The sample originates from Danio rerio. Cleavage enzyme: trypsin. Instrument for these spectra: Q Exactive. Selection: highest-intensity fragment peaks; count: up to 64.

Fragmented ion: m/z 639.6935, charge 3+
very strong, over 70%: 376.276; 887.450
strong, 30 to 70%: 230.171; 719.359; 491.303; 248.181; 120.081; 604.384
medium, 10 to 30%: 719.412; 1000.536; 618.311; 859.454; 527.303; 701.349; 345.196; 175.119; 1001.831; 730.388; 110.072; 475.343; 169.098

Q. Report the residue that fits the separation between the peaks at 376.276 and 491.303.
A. The observed gap, 115.027, agrees with the residue mass of aspartate (D), 115.027.

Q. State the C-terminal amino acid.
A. K, lysine.

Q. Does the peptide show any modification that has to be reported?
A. Yes. What should be reported: a TMT 6/10/11-plex tag on the N-terminus, carbamidomethylation on C3 and a TMT 6/10/11-plex tag on K13.

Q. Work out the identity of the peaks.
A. 376.276 is y(1), 491.303 is y(2), 604.384 is y(3), 719.412 is y(4), 345.196 is b(1), 618.311 is b(3), 719.359 is b(4), 887.450 is b(6), 1000.536 is b(7), 701.349 is b(4)-18, 859.454 is a(6), 169.098 is int. PA, 230.171 is tag ion

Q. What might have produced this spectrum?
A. [TMT6plex]-DLC[Carbamidomethyl]TPALVVDLDK[TMT6plex]
P(correct): 99%
Alternative assignments: none found

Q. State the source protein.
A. D-serine dehydratase (zgc:162816, A0AB13A9S2), residues 9 to 21.

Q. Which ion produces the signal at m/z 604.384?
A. The peak at m/z 604.384 comes from y(3), that is, the last 3 residues (LDK), charge 1+.

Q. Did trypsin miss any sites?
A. Zero.